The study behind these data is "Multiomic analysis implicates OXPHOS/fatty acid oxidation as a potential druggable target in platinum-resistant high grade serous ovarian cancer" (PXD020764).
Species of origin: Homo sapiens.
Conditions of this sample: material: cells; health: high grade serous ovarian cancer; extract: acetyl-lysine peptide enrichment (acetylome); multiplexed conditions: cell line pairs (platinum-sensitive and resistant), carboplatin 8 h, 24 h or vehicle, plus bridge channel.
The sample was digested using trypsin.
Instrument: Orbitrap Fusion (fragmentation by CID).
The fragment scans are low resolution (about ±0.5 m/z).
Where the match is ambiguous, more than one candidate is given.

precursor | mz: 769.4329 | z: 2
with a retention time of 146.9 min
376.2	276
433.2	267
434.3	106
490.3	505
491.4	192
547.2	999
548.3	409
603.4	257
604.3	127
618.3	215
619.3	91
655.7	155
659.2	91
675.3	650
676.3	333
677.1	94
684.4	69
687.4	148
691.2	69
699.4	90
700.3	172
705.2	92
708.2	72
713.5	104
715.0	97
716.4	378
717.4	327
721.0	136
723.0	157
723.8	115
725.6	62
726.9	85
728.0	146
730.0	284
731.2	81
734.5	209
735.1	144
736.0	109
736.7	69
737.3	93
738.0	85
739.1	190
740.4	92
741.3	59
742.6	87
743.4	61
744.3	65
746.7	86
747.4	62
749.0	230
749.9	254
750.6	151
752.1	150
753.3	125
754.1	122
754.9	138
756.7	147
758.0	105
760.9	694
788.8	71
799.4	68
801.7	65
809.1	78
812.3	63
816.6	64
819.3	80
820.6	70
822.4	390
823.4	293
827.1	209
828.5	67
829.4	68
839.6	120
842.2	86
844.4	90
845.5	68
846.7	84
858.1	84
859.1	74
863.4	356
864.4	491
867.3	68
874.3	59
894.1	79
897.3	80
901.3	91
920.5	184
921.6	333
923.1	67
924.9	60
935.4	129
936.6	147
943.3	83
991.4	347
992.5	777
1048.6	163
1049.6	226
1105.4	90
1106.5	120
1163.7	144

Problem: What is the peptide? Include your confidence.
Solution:
- [Acetyl]-SVFGK[Acetyl]LFGAGGGK[TMT6plex] (prob. 99%)

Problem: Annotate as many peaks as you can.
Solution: [(376.2, "y1"), (433.2, "y2 or b4"), (490.3, "y3"), (491.4, "y3 iso1"), (547.2, "y4"), (548.3, "y4 iso1"), (603.4, "b5"), (604.3, "b5 iso1"), (618.3, "y5"), (619.3, "y5 iso1"), (675.3, "y6"), (676.3, "y6 iso1"), (699.4, "b6-NH3"), (716.4, "b6"), (822.4, "y7"), (863.4, "b7"), (920.5, "b8"), (935.4, "y8"), (991.4, "b9"), (1048.6, "b10"), (1105.4, "b11")]

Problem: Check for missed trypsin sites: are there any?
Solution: Missed sites: 0.

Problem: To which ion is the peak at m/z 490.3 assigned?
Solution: At m/z 490.3 the ion is y3, which denotes the last 3 residues (GGK), charge 1+.